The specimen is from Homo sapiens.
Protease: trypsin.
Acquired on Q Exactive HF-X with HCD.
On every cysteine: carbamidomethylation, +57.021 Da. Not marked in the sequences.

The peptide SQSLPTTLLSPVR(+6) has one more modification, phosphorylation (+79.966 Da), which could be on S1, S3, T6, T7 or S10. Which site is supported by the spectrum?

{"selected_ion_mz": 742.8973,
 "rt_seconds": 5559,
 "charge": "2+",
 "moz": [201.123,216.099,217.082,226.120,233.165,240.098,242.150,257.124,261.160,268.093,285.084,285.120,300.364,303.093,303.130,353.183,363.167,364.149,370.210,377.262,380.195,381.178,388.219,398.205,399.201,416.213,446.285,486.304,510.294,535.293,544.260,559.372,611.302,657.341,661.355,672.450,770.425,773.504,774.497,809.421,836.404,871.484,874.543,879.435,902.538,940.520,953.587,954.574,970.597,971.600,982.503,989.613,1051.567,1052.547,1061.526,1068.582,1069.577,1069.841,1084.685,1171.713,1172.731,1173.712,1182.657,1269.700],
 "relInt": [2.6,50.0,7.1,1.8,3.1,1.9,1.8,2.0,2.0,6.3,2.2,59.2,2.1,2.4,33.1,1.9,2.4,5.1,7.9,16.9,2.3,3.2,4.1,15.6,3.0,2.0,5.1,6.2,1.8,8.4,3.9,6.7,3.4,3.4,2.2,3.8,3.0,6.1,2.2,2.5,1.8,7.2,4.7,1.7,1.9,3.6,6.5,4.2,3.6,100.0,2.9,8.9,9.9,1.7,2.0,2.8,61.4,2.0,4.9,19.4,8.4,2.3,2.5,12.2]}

Site assignment: S10 (SQSLPTTLLS(ph)PVR(+6)). The modification must be on S10, not on T7, to fit y4 at 544.260, y5 at 657.341 and y6 at 770.425. S10, not T6, is consistent with y4 at 544.260, y5 at 657.341 and y7 at 871.484. Evidence: b3 at 303.130, y9^2+ at 535.293 and y9 at 1069.577. Fits S10. Does not fit S3.

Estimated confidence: 99%
Interpreted peaks:
201.12 → internal SL
216.10 → b2
285.12 → b3-H2O
303.13 → b3
377.26 → y3
388.22 → a4
398.21 → b4-H2O
416.21 → b4
446.29 → y4-H3PO4
486.30 → y9-H3PO4^2+
535.29 → y9^2+
544.26 → y4
559.37 → y5-H3PO4
657.34 → y5
672.45 → y6-H3PO4
770.43 → y6
773.50 → y7-H3PO4
871.48 → y7
874.54 → y8-H3PO4
971.60 → y9-H3PO4
1051.57 → y9-H2O
1052.55 → y9-NH3
1069.58 → y9
1084.69 → y10-H3PO4
1171.71 → y11-H3PO4
1182.66 → y10
1269.70 → y11